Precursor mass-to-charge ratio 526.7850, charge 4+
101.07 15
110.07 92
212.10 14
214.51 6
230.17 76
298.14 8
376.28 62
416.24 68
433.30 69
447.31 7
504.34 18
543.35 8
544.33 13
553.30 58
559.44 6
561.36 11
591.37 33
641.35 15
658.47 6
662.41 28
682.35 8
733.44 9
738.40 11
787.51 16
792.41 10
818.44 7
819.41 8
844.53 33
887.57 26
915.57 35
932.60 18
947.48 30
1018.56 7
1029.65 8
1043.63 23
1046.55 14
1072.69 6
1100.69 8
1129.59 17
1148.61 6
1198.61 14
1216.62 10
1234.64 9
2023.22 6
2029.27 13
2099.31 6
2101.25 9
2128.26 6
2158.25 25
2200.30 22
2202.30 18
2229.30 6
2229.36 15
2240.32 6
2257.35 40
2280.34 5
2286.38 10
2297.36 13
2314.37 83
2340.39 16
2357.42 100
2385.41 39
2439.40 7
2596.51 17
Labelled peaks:
376.28 y1
447.31 y2
504.34 y3
591.37 y4
662.41 y5
733.44 y6
416.24 b2
553.30 b3
818.44 b6
947.48 b7
1046.55 b8
1234.64 b10
1129.59 b9-H2O
1216.62 b10-H2O
1018.56 a8
298.14 internal-PAE
110.07 imm(H)
230.17 whole tag
Peptide candidates: {"(tmt)-ADHPPAEVTSHAASGAK(tmt)": 0.99}
Modified residues: a TMT 6/10/11-plex tag on the N-terminus and a TMT 6/10/11-plex tag on K17
Elemental formula: C85[13C]8H148N24[15N]2O29
Precursor error: -0.3 ppm
Intensity explained: 39%
Protein: LIM domain and actin-binding protein 1 (LIMA1, Q9UHB6)
Residues: 101-117
Species: Homo sapiens

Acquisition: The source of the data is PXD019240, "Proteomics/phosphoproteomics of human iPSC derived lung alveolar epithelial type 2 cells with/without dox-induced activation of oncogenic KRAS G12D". The sample comes from Homo sapiens. Sample details: strain: iPSC line with NKX2-1 GFP and SFTPC tdTomato reporters; material: iPSC-derived alveolar epithelial type 2 cells; genotype: doxycycline-inducible KRAS G12D in AAVS1; extract: whole proteome; tmt mix: doxycycline vs vehicle. Peptides were produced with trypsin as the protease. Note that the instrument was Q Exactive HF-X. Fragments with a clear isotope pattern were recalculated as singly charged ions.